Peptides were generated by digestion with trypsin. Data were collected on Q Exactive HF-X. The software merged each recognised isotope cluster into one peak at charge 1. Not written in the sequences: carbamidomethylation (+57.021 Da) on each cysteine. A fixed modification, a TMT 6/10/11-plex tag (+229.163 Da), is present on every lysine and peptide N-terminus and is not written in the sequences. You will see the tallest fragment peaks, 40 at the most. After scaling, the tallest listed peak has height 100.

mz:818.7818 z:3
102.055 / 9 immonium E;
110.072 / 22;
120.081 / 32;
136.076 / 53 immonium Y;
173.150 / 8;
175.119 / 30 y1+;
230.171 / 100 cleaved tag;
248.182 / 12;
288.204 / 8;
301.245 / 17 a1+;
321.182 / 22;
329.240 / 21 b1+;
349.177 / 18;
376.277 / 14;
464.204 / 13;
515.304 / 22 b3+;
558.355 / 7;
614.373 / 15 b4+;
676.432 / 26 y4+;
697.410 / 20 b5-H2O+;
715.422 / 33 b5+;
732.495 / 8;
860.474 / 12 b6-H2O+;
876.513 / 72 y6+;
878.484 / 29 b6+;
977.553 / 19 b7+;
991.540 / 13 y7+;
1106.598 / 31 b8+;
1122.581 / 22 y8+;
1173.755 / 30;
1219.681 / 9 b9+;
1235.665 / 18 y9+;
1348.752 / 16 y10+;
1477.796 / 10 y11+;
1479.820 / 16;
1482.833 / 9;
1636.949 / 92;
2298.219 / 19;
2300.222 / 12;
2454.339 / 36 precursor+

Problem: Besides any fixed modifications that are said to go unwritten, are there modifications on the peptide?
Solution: Nope.

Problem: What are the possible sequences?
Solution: VGEVTYVELLMDAEGKSR
Match probability: 0.99

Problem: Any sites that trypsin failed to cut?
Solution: Yes, 1: after K16.

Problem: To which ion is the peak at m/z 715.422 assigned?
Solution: m/z 715.422 = b5+; the first 5 residues (VGEVT), charge 1+.